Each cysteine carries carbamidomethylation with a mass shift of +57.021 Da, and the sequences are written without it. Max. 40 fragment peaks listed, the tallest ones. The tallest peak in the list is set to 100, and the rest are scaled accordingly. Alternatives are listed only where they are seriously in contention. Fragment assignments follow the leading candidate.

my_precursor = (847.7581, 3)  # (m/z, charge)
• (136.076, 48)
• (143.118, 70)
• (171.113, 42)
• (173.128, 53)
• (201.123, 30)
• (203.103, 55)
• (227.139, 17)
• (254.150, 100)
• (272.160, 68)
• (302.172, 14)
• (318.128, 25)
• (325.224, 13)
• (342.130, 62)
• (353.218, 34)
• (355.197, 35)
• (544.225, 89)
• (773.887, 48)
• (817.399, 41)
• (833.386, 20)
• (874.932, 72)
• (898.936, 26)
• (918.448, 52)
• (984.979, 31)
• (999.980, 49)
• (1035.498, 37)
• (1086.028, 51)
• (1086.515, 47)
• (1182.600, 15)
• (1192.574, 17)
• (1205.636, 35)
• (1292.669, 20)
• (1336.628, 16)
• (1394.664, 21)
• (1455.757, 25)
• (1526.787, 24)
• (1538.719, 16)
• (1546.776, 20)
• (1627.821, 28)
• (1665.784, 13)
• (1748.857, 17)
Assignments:
* 136.076 = imm. Y
* 143.118 = a2+
* 171.113 = b2+
* 173.128 = TV-CO internal
* 201.123 = TV internal
* 203.103 = y2+
* 254.150 = b3-H2O+
* 272.160 = b3+
* 302.172 = TVT internal
* 318.128 = y3+
* 342.130 = PED internal
* 353.218 = b4-H2O+
* 355.197 = KPE internal
* 544.225 = y5+
* 817.399 = y15-H2O++
* 874.932 = y16++
* 918.448 = y17++
* 999.980 = y18++
* 1035.498 = y19++
* 1086.028 = y20++
* 1394.664 = y12+
* 1538.719 = y14+
* 1748.857 = y16+
Peptide: GITVTAYSPLGSPDRPWAKPEDPS
How sure: near certain, 99%
Modified residues: none
Explained intensity: 72%
Observed mass: 2540.252 Da

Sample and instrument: The sample is from Homo sapiens. Kidney biopsies from children and adults with idiopathic nephrotic syndrome, classified as minimal change disease or focal segmental glomerulosclerosis across three age groups, were laser-microdissected into glomeruli and tubulointerstitium and analysed by label-free proteomics. The aim was to find proteomic patterns related to histological pattern and age. Experimental condition: material: laser-microdissected kidney biopsy tissue (FFPE); clinical group: idiopathic nephrotic syndrome. The enzyme used for digestion was trypsin. Which instrument and fragmentation? Orbitrap Exploris 480 and HCD.